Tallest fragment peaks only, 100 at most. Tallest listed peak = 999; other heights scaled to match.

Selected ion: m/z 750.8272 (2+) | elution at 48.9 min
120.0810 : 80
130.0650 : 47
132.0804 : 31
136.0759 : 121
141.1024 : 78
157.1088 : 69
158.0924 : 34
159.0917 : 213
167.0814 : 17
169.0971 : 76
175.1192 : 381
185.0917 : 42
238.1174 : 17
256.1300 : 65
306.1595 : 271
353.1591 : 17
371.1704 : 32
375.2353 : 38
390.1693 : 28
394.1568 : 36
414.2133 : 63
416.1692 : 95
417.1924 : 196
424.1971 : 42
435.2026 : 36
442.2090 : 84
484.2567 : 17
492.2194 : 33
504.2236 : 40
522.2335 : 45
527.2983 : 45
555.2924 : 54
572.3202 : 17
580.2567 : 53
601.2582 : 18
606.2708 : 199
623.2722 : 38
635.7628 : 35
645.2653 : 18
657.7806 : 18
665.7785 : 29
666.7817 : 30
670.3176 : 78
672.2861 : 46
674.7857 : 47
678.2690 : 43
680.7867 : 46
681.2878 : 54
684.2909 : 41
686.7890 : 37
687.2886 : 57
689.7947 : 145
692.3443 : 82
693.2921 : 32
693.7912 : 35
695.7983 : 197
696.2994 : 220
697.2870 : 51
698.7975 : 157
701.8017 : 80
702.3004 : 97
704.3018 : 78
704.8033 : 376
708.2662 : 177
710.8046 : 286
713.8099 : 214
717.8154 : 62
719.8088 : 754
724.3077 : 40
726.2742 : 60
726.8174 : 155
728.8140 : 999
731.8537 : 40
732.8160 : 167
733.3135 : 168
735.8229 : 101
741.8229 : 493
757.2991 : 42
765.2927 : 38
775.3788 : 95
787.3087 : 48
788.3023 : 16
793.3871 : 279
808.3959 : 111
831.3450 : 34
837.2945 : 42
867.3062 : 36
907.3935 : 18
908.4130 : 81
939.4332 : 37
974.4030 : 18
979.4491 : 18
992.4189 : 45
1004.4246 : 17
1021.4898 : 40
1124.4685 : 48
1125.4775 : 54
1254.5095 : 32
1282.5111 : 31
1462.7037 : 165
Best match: APSWIDTGLSEMR with a calcium ion in place of two protons (+37.947 Da) (unlocalised)
Conf.: 0.90
Organism: Bos taurus
Measured neutral mass: 1499.640 Da
Assignments:
| m/z | ion |
|---|---|
| 175.1192 | y1 |
| 306.1595 | y2 |
| 435.2026 | y3 |
| 522.2335 | y4 |
| 692.3443 | y6 |
| 793.3871 | y7 |
| 623.2722 | y10^2+ |
| 666.7817 | y11^2+ |
| 169.0971 | b2 |
| 256.1300 | b3 |
| 442.2090 | b4 |
| 555.2924 | b5 |
| 708.2662 | b6 |
| 157.1088 | y1-H2O |
| 158.0924 | y1-NH3 |
| 417.1924 | y3-H2O |
| 504.2236 | y4-H2O |
| 775.3788 | y7-H2O |
| 657.7806 | y11-H2O^2+ |
| 238.1174 | b3-H2O |
| 424.1971 | b4-H2O |
| 141.1024 | a2 |
| 414.2133 | a4 |
| 527.2983 | a5 |
| 741.8229 | precursor-H2O^2+ |
| 353.1591 | PSW-H2O internal |
| 371.1704 | PSW internal |
| 484.2567 | PSWI internal |
| 159.0917 | imm. W |

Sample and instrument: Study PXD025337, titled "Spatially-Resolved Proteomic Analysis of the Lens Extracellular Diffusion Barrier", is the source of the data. Sample from Bos taurus. Sample details: material: lens cortex (laser capture microdissected). The protease here was trypsin. Run on Q Exactive Plus, fragmented with HCD.